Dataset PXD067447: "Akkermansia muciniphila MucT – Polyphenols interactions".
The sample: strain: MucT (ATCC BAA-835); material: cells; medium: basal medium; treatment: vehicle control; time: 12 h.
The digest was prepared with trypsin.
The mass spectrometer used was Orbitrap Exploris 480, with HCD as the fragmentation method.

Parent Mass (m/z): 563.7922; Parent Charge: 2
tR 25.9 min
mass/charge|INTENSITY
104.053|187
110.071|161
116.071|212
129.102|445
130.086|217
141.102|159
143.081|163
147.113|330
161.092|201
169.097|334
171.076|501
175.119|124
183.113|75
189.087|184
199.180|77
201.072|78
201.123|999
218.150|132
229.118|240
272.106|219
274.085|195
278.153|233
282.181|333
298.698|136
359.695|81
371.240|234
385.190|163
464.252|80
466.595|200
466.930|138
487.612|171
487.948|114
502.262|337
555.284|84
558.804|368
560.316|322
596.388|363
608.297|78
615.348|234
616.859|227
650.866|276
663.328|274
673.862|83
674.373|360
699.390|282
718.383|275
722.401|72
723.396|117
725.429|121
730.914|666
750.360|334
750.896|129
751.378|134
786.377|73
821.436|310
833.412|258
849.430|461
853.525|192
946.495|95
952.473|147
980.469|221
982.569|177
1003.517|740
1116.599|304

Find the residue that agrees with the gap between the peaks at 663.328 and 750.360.
They sit 87.032 apart, and that matches serine (S) (residue mass 87.032).

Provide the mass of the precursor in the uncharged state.
Mass (neutral) 1125.570 Da, computed as (m/z − 1.00728) × 2.

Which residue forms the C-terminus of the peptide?
Lysine (K)

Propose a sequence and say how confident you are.
RFMIDSVMK - 0.98

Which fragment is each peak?
104.053 imm. M; 129.102 y(1)-H2O; 130.086 y(1)-NH3; 147.113 y(1); 278.153 y(2); 464.252 y(4); 663.328 b(5); 750.360 b(6); 821.436 a(7); 849.430 b(7); 952.473 a(8); 980.469 b(8)